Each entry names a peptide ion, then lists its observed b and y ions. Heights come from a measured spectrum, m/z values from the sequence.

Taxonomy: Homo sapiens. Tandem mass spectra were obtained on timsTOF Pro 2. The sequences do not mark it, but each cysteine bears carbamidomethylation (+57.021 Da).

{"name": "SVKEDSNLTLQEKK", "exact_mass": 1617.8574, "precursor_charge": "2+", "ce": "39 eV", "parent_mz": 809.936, "mass": [315.203, 404.250, 532.309, 559.272, 645.393, 746.441, 760.347, 859.525, 873.431, 974.479, 1060.600, 1087.563, 1304.669, 1344.664], "abundance": [100, 54, 73, 44, 79, 37, 43, 85, 63, 25, 39, 70, 9, 46], "ion": ["b3", "y3", "y4", "b5", "y5", "y6", "b7", "y7", "b8", "b9", "y9", "b10", "y11", "b12"]}

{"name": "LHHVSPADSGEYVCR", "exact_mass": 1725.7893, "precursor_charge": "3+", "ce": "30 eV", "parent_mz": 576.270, "mass": [335.150, 336.185, 363.666, 388.209, 392.176, 429.217, 434.218, 472.733, 487.278, 501.244, 565.765, 574.310, 577.251, 597.281, 620.767, 726.324, 742.399, 783.345, 807.360, 857.426, 870.377, 944.458, 985.404, 1001.480, 1056.442, 1130.522, 1153.494], "abundance": [35, 51, 59, 92, 45, 75, 69, 41, 68, 48, 48, 100, 28, 85, 77, 64, 33, 69, 66, 27, 60, 34, 39, 32, 28, 24, 25], "ion": ["y2", "b6^2+", "y5^2+", "b3", "y6^2+", "b8^2+", "y3", "b9^2+", "b4", "b10^2+", "b11^2+", "b5", "y10^2+", "y4", "y11^2+", "y5", "b7", "y6", "y14^2+", "b8", "y7", "b9", "y8", "b10", "y9", "b11", "y10"]}

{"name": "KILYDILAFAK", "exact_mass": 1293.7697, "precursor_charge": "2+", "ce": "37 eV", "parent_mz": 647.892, "mass": [355.270, 365.218, 436.255, 518.334, 549.340, 662.424, 746.445, 777.451, 930.566, 940.514, 1053.598, 1077.634, 1166.682], "abundance": [30, 39, 57, 100, 28, 46, 28, 54, 38, 39, 28, 25, 43], "ion": ["b3", "y3", "y4", "b4", "y5", "y6", "b6", "y7", "b8", "y8", "y9", "b9", "y10"]}

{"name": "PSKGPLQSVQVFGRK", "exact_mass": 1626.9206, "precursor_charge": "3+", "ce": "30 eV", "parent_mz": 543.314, "mass": [313.187, 354.706, 447.756, 467.261, 507.304, 511.785, 580.345, 606.372, 629.867, 658.378, 708.404, 722.425, 734.431, 765.941, 795.436, 833.499, 894.504, 920.531, 1022.563, 1121.631, 1161.674], "abundance": [50, 33, 58, 100, 39, 32, 51, 25, 54, 58, 67, 37, 64, 71, 55, 32, 68, 36, 34, 39, 13], "ion": ["b3", "b7^2+", "b9^2+", "b5", "y4", "b10^2+", "b6", "y5", "y11^2+", "y12^2+", "b7", "y13^2+", "y6", "y14^2+", "b8", "y7", "b9", "y8", "b10", "b11", "y10"]}

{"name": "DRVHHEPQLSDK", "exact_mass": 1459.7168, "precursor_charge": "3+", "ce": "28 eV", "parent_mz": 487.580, "mass": [262.140, 323.164, 349.172, 371.204, 387.686, 436.212, 462.256, 477.238, 500.241, 508.263, 556.783, 590.314, 595.302, 600.299, 645.322, 657.813, 687.367, 774.364, 816.410], "abundance": [51, 83, 74, 71, 80, 38, 46, 73, 56, 91, 75, 80, 54, 59, 100, 96, 92, 48, 91], "ion": ["y2", "b5^2+", "y3", "b3", "b6^2+", "b7^2+", "y4", "y8^2+", "b8^2+", "b4", "b9^2+", "y5", "y10^2+", "b10^2+", "b5", "b11^2+", "y6", "b6", "y7"]}

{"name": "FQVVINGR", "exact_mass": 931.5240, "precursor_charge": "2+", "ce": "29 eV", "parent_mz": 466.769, "mass": [276.134, 346.183, 375.203, 459.267, 558.336, 657.404, 785.463], "abundance": [68, 35, 38, 48, 100, 86, 54], "ion": ["b2", "y3", "b3", "y4", "y5", "y6", "y7"]}

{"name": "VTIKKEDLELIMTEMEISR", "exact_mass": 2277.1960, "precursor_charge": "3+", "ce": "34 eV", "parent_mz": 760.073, "mass": [262.151, 314.207, 375.235, 433.208, 442.302, 464.279, 498.728, 504.278, 528.800, 555.270, 570.397, 585.342, 611.812, 635.318, 641.884, 676.333, 707.405, 757.929, 764.361, 814.467, 822.450, 865.408, 887.970, 918.958, 927.551, 952.491, 996.449, 1056.594, 1090.071, 1109.533, 1169.678, 1222.617, 1282.762, 1351.660, 1413.802, 1464.744], "abundance": [40, 49, 88, 9, 30, 53, 100, 88, 46, 79, 25, 44, 46, 37, 71, 37, 42, 56, 49, 40, 26, 64, 29, 19, 13, 62, 70, 23, 25, 32, 20, 27, 21, 8, 21, 16], "ion": ["y2", "b3", "y3", "y7^2+", "b4", "b8^2+", "y8^2+", "y4", "b9^2+", "y9^2+", "b5", "b10^2+", "y10^2+", "y5", "b11^2+", "y11^2+", "b12^2+", "b13^2+", "y6", "b7", "b14^2+", "y7", "b15^2+", "y15^2+", "b8", "b16^2+", "y8", "b9", "y18^2+", "y9", "b10", "y10", "b11", "y11", "b12", "y12"]}

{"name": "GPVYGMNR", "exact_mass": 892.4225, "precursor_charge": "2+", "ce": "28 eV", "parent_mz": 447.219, "mass": [420.202, 477.224, 640.287, 739.356, 836.408], "abundance": [37, 70, 100, 32, 52], "ion": ["y3", "y4", "y5", "y6", "y7"]}

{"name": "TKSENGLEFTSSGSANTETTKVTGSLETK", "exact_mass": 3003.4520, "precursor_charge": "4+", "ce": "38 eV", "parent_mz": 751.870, "mass": [248.160, 317.182, 430.211, 554.269, 597.786, 617.289, 634.341, 697.872, 713.328, 730.373, 735.388, 754.894, 790.412, 833.928, 834.457, 859.416, 862.439, 905.955, 949.471, 962.552, 971.437, 999.995, 1006.484, 1063.599, 1073.529, 1107.532, 1138.050, 1164.647, 1194.592, 1293.690, 1394.737, 1508.780], "abundance": [100, 29, 57, 58, 39, 66, 46, 57, 38, 13, 38, 43, 54, 43, 48, 80, 89, 79, 73, 20, 11, 42, 46, 39, 53, 24, 53, 83, 25, 12, 12, 42], "ion": ["y2", "b3", "b8^2+", "b10^2+", "b11^2+", "b6", "y6", "y13^2+", "b14^2+", "b7", "y7", "y14^2+", "y15^2+", "y16^2+", "y8", "b8", "y17^2+", "y18^2+", "y19^2+", "y9", "b19^2+", "y20^2+", "b9", "y10", "y21^2+", "b10", "y22^2+", "y11", "y23^2+", "y12", "y13", "y14"]}

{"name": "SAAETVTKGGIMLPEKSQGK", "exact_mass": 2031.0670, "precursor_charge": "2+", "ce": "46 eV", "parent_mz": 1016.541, "mass": [460.204, 660.320, 773.415, 1017.540, 1244.667, 1259.666], "abundance": [85, 87, 59, 100, 66, 75], "ion": ["b5", "b7", "y7", "y9", "y12", "b13"]}

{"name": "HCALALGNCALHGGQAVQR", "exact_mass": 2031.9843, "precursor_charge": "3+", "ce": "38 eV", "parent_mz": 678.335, "mass": [298.097, 369.134, 419.205, 426.725, 482.218, 499.221, 553.255, 601.342, 658.363, 659.811, 684.333, 715.385, 723.361, 740.875, 776.394, 780.862, 816.380, 832.936, 837.404, 852.443, 868.455, 929.944, 948.470, 965.528, 997.434, 1068.471, 1181.555, 1367.660, 1480.744], "abundance": [78, 16, 100, 76, 43, 59, 40, 40, 28, 69, 78, 68, 62, 84, 69, 33, 35, 34, 40, 46, 42, 55, 71, 34, 56, 40, 39, 54, 18], "ion": ["b2", "b3", "b8^2+", "y8^2+", "b4", "b9^2+", "b5", "y5", "y6", "b12^2+", "y13^2+", "y7", "b7", "y14^2+", "y15^2+", "b15^2+", "b16^2+", "y16^2+", "b8", "y8", "y17^2+", "b18^2+", "y18^2+", "y9", "b9", "b10", "b11", "y13", "y14"]}

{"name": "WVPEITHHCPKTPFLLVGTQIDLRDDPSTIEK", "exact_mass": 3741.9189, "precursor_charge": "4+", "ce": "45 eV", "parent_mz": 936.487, "mass": [286.155, 389.239, 587.309, 625.334, 674.372, 693.343, 789.399, 844.429, 863.441, 865.927, 893.963, 904.426, 922.469, 950.505, 979.011, 1007.047, 1057.056, 1080.581, 1129.107, 1179.631, 1292.205, 1401.722], "abundance": [56, 55, 61, 54, 100, 46, 42, 62, 53, 92, 60, 32, 53, 42, 32, 96, 55, 8, 24, 54, 75, 44], "ion": ["b2", "y3", "y10^2+", "b5", "y6", "b11^2+", "y7", "y15^2+", "b7", "b14^2+", "y16^2+", "y8", "b15^2+", "y17^2+", "b16^2+", "y18^2+", "b18^2+", "y19^2+", "y20^2+", "y21^2+", "y23^2+", "y12"]}

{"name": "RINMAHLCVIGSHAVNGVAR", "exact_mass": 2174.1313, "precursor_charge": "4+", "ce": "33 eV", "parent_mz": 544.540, "mass": [258.142, 343.701, 345.224, 362.190, 384.235, 402.246, 412.230, 418.732, 484.257, 498.747, 515.276, 516.289, 540.799, 548.281, 586.313, 590.333, 604.823, 615.357, 633.334, 670.349, 676.850, 686.394, 723.372, 726.891, 745.379, 780.898, 795.420, 823.453, 836.456, 910.485, 967.507, 996.487, 1080.591, 1095.555, 1179.659, 1208.639, 1265.661, 1339.690, 1352.693], "abundance": [19, 2, 27, 21, 10, 26, 30, 35, 56, 33, 28, 100, 28, 18, 70, 14, 41, 66, 16, 32, 39, 67, 51, 18, 14, 16, 20, 12, 25, 16, 11, 21, 13, 24, 5, 10, 12, 4, 5], "ion": ["b4^2+", "y7^2+", "y3", "b6^2+", "b3", "y4", "y8^2+", "b7^2+", "y10^2+", "b8^2+", "b4", "y5", "y11^2+", "b9^2+", "b5", "y12^2+", "b10^2+", "y6", "b11^2+", "y13^2+", "b12^2+", "y7", "b6", "y14^2+", "b13^2+", "b14^2+", "y15^2+", "y8", "b7", "y9", "y10", "b8", "y11", "b9", "y12", "b10", "b11", "y13", "b12"]}